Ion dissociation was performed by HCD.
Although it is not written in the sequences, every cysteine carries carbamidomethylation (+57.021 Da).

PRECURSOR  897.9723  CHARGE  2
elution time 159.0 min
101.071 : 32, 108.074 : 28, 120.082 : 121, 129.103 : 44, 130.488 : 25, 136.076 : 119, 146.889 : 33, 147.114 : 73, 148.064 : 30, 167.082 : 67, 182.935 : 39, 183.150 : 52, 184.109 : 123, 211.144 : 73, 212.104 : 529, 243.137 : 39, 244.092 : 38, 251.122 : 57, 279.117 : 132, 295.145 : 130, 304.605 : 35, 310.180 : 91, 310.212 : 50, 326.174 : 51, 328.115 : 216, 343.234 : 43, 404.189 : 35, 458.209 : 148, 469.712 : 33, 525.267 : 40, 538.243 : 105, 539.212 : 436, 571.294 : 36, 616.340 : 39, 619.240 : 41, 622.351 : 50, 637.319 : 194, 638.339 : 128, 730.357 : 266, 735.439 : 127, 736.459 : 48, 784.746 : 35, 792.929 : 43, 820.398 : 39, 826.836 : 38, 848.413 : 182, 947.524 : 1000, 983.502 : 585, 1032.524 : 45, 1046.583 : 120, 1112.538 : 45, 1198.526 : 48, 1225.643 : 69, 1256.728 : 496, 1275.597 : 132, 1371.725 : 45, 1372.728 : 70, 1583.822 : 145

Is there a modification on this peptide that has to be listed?
Modifications to report: none.

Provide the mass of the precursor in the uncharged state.
A neutral mass of 1793.930 Da follows from (m/z − 1.00728) × 2.

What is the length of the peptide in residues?
It has 16 residues.

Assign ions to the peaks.
y8+: 947.524
b2+: 212.104
y11+: 1256.728
b5+: 539.212
int. PDD: 328.115
int. PDDPLV: 637.319
b8+: 848.413
y14+: 1583.822
y6+: 735.439
a2+: 184.109
y9+: 1046.583
imm Y: 136.076
y2+: 310.180
int. PL: 211.144
y1+: 147.114
y12+ isotope: 1372.728
int. PL-CO: 183.150
int. DPL: 326.174
y5+: 622.351
int. PLV: 310.212
y12+: 1371.725
y1-H2O+: 129.103
b6-NH3+: 619.240
int. PDIAQ: 525.267
imm Q: 101.071

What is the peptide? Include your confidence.
PNPDDPLVPDIAQIYK
P(correct): 99%
Looks chimeric with: FFYLLEPGVPAGTCPK (2+), giving b2+ 295.145, b3+ 458.209, b4+ 571.294, y7+ 730.357, y10+ 983.502, y11+ 1112.538